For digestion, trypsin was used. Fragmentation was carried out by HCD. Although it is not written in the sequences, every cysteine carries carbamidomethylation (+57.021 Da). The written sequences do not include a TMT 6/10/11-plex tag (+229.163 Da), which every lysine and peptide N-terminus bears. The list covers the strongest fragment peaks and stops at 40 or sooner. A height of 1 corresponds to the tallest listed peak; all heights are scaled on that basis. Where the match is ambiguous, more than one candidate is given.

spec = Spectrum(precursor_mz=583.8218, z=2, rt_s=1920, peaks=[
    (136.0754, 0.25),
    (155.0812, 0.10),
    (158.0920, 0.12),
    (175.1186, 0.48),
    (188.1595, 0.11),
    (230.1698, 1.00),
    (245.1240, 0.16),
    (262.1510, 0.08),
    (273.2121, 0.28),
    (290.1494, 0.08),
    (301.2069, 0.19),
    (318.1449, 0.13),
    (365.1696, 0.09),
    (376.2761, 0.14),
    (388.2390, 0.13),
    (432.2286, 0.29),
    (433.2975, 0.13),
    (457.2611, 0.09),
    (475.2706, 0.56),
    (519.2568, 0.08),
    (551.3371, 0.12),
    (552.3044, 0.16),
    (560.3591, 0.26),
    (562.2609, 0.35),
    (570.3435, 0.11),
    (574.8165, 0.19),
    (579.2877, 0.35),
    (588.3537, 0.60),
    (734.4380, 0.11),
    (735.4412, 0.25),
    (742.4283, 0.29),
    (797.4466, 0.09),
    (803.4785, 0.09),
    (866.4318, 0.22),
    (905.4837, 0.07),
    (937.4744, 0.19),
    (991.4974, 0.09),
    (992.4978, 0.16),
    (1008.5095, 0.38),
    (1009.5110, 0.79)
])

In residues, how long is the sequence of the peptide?
It has 9 residues.

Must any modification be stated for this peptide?
No, nothing to report.

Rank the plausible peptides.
{"ASSIPGYSR": "99%"}

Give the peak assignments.
136.0754 (Y immonium), 155.0812 (internal PG), 158.0920 (y1-NH3), 175.1186 (y1), 230.1698 (whole tag), 245.1240 (y2-NH3), 262.1510 (y2), 273.2121 (a1), 290.1494 (y5++), 301.2069 (b1), 318.1449 (internal PGY), 388.2390 (b2), 457.2611 (b3-H2O), 475.2706 (b3), 560.3591 (a4), 562.2609 (y5-NH3), 570.3435 (b4-H2O), 574.8165 (prec-H2O++), 579.2877 (y5), 588.3537 (b4), 742.4283 (b6), 866.4318 (y8), 905.4837 (b7)